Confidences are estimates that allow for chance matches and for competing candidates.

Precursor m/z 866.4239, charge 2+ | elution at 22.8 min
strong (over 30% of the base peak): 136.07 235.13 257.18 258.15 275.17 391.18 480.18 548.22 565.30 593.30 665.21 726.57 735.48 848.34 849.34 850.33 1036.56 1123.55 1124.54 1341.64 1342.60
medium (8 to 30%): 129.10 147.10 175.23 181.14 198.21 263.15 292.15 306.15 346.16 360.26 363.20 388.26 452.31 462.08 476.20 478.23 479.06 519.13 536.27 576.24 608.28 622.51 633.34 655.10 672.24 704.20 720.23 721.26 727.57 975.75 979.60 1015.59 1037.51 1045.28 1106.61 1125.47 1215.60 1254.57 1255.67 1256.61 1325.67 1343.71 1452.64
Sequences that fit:
1. VYQSMSGISNENKFK: 99%
Modifications: none
Theoretical neutral mass: 1730.8298 Da
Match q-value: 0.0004
Protein's organism: Xenopus laevis
Precursor neutral mass: 1730.833 Da
Fragment matches: y(1)-H2O = 129.10; imm(Y) = 136.07; y(1) = 147.10; a(2) = 235.13; b(2) = 263.15; a(3) = 363.20; b(3) = 391.18; b(4) = 478.23; y(4) = 536.27; y(5) = 665.21; y(13)++ = 735.48; b(8)-H2O = 848.34; y(8) = 979.60; y(9) = 1036.56; y(9) isotope = 1037.51; y(10)-NH3 = 1106.61; y(10) = 1123.55; y(10) isotope = 1124.54; y(11) = 1254.57; y(12) = 1341.64; y(12) isotope = 1342.60; y(13)-NH3 = 1452.64

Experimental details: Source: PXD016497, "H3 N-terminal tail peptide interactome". organism=Xenopus laevis. Conditions of this sample: material: egg extract; extract: biotinylated H3.3 N-terminal tail peptide pull-down, streptavidin beads. The digestion used trypsin. MS2 spectra: HCD, acquired on Orbitrap Fusion. Expect fragment mass errors of up to 0.5 m/z.